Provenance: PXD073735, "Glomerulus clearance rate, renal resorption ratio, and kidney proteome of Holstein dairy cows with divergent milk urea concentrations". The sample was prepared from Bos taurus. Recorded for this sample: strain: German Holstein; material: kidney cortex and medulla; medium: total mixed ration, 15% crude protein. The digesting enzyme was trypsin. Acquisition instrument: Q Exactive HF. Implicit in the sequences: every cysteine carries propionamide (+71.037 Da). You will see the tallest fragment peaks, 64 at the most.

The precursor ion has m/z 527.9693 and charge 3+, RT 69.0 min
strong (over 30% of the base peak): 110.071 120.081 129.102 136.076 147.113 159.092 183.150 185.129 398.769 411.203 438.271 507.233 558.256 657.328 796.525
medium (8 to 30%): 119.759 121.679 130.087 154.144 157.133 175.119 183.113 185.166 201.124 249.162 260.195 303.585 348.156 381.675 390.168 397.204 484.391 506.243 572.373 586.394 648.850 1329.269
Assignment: LM(ox)EPAVEPLVQVLK
Posterior probability: 0.99
Alternatives: none found
Mods: oxidation on M2 | Molecular formula: C72H124N16O21S | Share of listed intensity explained: 42% | Cleavages seen: 7 of 13 | Neutral mass: 1580.886 Da
Peak annotations:
147.11  y1+
260.20  y2+
586.39  y5+
796.53  y7+
398.77  y7++
390.17  b3+
558.26  b5+
657.33  b6+
129.10  y1-H2O+
130.09  y1-NH3+
397.20  internal-EPAV
438.27  internal-PLVQ